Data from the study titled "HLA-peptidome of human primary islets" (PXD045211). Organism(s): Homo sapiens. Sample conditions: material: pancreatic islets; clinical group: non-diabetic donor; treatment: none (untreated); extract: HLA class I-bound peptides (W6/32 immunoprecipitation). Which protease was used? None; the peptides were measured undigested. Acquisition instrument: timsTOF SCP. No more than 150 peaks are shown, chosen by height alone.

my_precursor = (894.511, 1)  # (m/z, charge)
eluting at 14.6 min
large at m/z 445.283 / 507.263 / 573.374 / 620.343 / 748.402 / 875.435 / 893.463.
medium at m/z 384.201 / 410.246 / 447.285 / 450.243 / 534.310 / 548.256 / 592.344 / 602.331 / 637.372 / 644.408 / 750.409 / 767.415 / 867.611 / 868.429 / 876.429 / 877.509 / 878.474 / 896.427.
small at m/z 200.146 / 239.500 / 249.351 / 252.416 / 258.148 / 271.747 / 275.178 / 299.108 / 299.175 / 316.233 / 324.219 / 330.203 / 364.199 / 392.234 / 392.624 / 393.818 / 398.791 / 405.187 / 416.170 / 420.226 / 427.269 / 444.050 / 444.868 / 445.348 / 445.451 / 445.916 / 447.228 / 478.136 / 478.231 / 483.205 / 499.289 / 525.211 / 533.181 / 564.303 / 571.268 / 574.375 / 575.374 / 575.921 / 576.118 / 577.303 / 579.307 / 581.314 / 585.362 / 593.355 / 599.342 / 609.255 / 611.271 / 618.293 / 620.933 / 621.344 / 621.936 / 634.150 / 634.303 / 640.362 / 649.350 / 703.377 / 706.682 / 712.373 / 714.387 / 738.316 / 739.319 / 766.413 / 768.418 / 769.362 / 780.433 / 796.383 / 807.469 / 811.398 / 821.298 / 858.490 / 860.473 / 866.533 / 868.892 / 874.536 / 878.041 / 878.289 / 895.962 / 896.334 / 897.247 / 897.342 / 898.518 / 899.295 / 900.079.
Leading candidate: SYAKGLQK
How sure: confident, 99%
Cleavages seen: 7 of 7; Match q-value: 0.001; Source protein: Nostrin (NOSTRIN, Q8IVI9); Protein's organism: Homo sapiens; Measured neutral mass: 893.504 Da; Residues the ladder does not order: none
Peak annotations:
275.178,y2
299.175,internal GLQ
420.226,internal YAKG
427.269,y4-H2O
445.283,y4
450.243,b4
507.263,b5
573.374,y5
574.375,y5 13C
592.344,a6
593.355,a6 13C
602.331,b6-H2O
620.343,b6
621.344,b6 13C
644.408,y6
748.402,b7
807.469,y7
877.509,precursor-NH3